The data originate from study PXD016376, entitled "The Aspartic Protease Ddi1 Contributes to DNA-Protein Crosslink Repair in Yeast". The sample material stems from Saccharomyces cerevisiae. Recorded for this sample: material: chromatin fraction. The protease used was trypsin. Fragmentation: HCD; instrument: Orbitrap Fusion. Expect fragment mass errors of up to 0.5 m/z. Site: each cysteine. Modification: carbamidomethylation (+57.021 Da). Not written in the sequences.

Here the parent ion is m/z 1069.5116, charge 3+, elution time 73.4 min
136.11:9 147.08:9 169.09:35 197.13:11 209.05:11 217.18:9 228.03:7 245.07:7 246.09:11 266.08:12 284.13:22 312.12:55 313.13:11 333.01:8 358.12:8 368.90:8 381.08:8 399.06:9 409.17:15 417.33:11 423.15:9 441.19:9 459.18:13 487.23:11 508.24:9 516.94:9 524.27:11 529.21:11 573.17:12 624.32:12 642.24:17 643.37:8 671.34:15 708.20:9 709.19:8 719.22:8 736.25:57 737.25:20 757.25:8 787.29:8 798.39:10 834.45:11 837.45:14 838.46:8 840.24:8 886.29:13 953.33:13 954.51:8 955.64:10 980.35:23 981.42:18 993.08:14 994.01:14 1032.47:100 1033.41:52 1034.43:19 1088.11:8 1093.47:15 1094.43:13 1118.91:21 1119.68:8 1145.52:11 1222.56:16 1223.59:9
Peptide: HASYNYPFLEPVDPVSMNLPTYFDYVK
Estimated confidence: very high, 99%
Modifications: none; Elemental formula: C152H212N32O43S; Monoisotopic mass: 3205.5107 Da; Explained intensity: 52%; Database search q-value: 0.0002; Protein's organism: Saccharomyces cerevisiae; Measured neutral mass: 3205.513 Da; Order taken from the database: H1-A2, S3-Y4, P11-D13, P14-N18, P20-T21
Assignments:
Imm-Y 136.11
y1 147.08
b2 209.05
y2-H2O 228.03
y2 246.09
b6++ 368.90
y3 409.17
b7++ 417.33
b4-H2O 441.19
b4 459.18
y8++ 516.94
y4 524.27
b5 573.17
y5 671.34
b6-NH3 719.22
b6 736.25
b6 13C 737.25
y6 834.45
y14++ 837.45
b8 980.35
y17++ 993.08
y8 1032.47
y8 13C 1033.41
b19++ 1088.11
b9 1093.47
y9 1145.52
b10 1222.56
b10 13C 1223.59